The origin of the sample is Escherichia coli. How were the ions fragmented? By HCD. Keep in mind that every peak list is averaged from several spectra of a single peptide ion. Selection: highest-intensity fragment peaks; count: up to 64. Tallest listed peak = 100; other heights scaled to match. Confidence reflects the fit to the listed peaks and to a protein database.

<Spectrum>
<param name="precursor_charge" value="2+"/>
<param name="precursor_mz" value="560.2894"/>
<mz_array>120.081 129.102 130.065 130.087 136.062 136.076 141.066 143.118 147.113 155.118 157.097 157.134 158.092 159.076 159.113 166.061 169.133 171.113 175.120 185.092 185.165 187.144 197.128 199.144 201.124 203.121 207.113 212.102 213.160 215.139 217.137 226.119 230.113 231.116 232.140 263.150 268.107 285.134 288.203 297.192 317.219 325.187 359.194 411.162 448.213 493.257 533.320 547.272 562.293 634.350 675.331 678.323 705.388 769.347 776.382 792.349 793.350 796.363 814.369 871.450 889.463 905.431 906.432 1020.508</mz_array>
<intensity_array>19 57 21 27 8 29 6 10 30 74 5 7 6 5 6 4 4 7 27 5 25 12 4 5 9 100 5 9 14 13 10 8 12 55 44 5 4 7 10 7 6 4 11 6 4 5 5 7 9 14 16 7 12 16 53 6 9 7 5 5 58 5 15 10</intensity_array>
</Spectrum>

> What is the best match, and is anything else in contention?
VMLTQDDAVK
Assignment confidence: confident

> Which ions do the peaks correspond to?
y1 +K 147.113
y3 +AV 317.219
y5 +DD 547.272
y6 +Q 675.331
y7 +T 776.382
y8 +L 889.463
y9 +M 1020.508
b2 +VM 231.116
y1-H2O 129.102
y1-NH3 130.087
y8-H2O 871.450
a2 203.121

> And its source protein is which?
Dihydroxy-acid dehydratase (ilvD, P05791), residues 366 to 375.

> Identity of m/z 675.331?
m/z 675.331 is y6: the last 6 residues (QDDAVK), charge 1+.

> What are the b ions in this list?
b2.

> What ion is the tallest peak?
Peak m/z 203.121 -> a2: the first 2 residues (VM), charge 1+, minus CO.